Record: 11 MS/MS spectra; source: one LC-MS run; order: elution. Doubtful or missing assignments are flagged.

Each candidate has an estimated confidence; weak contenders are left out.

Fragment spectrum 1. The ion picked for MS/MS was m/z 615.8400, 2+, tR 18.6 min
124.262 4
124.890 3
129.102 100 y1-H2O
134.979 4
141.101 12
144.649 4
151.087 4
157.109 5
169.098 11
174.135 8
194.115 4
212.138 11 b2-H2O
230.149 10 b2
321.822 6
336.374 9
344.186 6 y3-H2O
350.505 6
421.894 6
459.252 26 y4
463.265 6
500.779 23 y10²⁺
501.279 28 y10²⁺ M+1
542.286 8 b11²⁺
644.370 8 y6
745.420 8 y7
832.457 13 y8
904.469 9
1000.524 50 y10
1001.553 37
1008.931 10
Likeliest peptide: KTPASTGKPNTK as its M+1 isotope, probability 0.99
Backbone bonds with an ion: 6 of 11 | Neutral mass: 1229.665 Da (M+1 peak)

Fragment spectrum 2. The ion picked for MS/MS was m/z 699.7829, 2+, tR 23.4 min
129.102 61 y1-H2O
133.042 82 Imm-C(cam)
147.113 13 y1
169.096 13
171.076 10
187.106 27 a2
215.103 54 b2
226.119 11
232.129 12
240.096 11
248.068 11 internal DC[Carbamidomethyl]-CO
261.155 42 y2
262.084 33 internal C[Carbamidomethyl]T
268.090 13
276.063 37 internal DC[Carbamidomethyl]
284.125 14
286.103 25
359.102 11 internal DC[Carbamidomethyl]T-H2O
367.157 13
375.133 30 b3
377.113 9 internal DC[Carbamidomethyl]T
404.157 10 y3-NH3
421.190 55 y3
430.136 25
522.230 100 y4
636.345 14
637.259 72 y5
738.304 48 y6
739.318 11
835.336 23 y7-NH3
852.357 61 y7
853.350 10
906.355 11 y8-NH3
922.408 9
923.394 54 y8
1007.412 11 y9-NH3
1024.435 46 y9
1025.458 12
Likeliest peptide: VDC[Carbamidomethyl]TANTN[Deamidated]TC[Carbamidomethyl]NK, probability 0.98
Precursor mass error: -2.8 ppm | Backbone bonds with an ion: 10 of 11 | Neutral mass: 1397.551 Da

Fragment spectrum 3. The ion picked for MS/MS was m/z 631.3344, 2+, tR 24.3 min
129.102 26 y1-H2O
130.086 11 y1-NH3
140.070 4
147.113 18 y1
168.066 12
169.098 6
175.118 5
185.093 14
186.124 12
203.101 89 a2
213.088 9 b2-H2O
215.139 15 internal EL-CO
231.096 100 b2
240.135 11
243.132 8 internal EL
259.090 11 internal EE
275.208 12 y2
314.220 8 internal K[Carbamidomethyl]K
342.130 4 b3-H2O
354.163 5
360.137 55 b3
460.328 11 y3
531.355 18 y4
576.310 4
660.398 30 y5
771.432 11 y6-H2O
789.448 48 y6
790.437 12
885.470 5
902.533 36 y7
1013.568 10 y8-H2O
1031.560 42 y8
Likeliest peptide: TEELEEAK[Carbamidomethyl]KK, probability 0.70
Neutral mass: 1260.654 Da

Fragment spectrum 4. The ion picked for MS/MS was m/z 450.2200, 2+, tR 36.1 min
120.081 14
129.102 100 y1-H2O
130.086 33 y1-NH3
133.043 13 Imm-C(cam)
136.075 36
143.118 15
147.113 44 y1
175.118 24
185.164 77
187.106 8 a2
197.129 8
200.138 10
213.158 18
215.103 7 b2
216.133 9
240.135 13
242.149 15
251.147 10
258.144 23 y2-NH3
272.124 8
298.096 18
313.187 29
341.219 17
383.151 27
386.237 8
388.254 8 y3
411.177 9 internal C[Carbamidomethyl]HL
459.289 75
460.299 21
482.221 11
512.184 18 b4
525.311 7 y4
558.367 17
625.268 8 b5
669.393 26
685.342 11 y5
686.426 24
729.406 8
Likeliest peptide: [Formyl]-SVC[Carbamidomethyl]HLQK, probability 0.90
Precursor mass error: -8.5 ppm | Backbone bonds with an ion: 5 of 6 | Neutral mass: 898.425 Da

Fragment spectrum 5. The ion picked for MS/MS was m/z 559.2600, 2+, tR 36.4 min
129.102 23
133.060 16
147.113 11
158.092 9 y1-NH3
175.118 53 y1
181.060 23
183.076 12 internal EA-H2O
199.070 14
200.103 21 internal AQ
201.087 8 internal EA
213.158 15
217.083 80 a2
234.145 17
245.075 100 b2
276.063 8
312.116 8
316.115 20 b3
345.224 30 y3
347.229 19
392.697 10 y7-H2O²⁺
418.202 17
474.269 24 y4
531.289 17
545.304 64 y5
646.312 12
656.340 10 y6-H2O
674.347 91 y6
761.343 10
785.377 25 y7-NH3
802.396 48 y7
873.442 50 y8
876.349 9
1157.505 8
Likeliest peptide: DEAQEAEAVR, probability 0.99
Precursor mass error: +0.6 ppm | Backbone bonds with an ion: 7 of 9 | Neutral mass: 1116.505 Da | Termini: one end was not made by the enzyme

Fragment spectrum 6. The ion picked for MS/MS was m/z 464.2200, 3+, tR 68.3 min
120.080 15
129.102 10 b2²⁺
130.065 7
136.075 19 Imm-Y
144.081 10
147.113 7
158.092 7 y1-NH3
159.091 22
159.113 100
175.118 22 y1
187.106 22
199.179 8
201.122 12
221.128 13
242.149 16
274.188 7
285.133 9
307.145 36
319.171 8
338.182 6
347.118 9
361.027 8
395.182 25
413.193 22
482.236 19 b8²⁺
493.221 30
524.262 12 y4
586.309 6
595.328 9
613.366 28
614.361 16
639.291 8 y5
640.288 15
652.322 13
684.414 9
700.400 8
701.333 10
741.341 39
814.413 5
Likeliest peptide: KKPYSM[Oxidation]DPDHR as its M+1 isotope, probability 0.45 or KKP[Oxidation]YSMDPDHR as its M+1 isotope, probability 0.05
Neutral mass: 1389.638 Da (M+1 peak)

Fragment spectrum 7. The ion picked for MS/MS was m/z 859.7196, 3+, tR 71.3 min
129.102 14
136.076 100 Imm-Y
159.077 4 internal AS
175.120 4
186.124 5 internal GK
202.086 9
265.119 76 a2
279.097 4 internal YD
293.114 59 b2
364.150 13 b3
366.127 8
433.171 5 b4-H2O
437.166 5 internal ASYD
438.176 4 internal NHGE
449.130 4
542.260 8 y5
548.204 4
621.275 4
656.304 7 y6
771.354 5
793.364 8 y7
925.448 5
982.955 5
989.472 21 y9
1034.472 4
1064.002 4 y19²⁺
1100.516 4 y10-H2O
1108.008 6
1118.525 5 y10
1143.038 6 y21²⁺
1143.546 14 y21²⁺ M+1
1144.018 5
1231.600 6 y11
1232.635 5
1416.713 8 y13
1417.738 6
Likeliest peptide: YEASYDMSDVGKLEPVHNHGELS, probability 0.90
Precursor mass error: -4.6 ppm | Backbone bonds with an ion: 10 of 22 | Neutral mass: 2576.137 Da | Termini: one end was not made by the enzyme

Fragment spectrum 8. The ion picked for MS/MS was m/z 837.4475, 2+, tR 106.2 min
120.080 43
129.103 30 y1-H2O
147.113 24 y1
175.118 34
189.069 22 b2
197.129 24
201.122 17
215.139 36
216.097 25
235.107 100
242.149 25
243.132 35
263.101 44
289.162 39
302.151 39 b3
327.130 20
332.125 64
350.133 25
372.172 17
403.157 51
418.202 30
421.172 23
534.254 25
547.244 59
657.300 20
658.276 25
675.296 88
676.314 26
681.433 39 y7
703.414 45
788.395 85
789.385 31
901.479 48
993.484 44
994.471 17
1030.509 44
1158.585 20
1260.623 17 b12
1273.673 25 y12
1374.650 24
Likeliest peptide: MGLVDQLVDPLGPGIK + a sodium ion in place of a proton (+21.982 Da) (site open), probability 0.40
Neutral mass: 1672.880 Da

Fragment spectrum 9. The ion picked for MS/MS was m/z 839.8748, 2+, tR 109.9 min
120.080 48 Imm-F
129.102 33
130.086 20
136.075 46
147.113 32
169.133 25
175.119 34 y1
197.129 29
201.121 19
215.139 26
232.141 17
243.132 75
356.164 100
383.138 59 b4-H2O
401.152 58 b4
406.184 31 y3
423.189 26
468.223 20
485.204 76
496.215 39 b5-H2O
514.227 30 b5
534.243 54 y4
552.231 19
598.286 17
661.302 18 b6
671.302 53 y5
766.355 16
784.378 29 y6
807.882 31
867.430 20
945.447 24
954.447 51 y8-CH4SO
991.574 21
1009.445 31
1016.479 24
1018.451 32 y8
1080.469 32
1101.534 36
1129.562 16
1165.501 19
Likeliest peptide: C[Pyro-carbamidomethyl]LGSLFSM[Oxidation]LHQAC[Carbamidomethyl]R, probability 0.70
Neutral mass: 1677.735 Da

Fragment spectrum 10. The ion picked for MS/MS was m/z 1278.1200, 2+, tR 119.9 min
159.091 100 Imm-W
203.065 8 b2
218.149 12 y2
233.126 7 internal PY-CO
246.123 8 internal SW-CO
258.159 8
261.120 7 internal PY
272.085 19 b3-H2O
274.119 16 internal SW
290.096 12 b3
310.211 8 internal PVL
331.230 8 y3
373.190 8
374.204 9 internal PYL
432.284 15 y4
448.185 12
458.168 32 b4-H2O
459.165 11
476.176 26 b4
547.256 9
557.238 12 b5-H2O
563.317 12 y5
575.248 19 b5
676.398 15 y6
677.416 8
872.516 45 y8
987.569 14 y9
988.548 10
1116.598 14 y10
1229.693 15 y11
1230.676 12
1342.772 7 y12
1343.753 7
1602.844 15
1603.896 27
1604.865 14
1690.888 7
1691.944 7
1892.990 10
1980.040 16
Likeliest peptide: DSSWVSSDSPYLLEDPVLMTIAK as its M+2 isotope, probability 0.99
Backbone bonds with an ion: 14 of 22 | Neutral mass: 2554.225 Da (M+2 peak)

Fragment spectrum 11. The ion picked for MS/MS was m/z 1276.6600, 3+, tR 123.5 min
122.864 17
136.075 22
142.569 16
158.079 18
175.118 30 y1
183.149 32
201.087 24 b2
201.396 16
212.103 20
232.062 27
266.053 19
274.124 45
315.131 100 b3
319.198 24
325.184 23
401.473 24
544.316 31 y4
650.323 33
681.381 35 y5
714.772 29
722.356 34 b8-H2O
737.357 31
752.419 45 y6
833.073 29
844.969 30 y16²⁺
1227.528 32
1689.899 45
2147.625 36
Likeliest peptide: AENPLGSASAAAALVVDSDAEAAGPPGTSVATLLAHLQQR as its M+1 isotope, probability 0.60
Neutral mass: 3826.958 Da (M+1 peak)

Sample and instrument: Material from Rattus norvegicus was analysed. The study asks how sympathetic neurons affect cardiomyocyte network dynamics and conduction, using neonatal rat cardiomyocyte monocultures and sympathetic stellate neuron–cardiomyocyte co-cultures. Label-free proteomics compared co-cultures with myocyte monocultures. Only the co-culture runs are in this set. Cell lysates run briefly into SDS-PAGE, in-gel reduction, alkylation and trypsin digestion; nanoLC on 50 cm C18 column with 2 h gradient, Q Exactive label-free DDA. Proteins were digested with trypsin. The spectra were recorded on Q Exactive.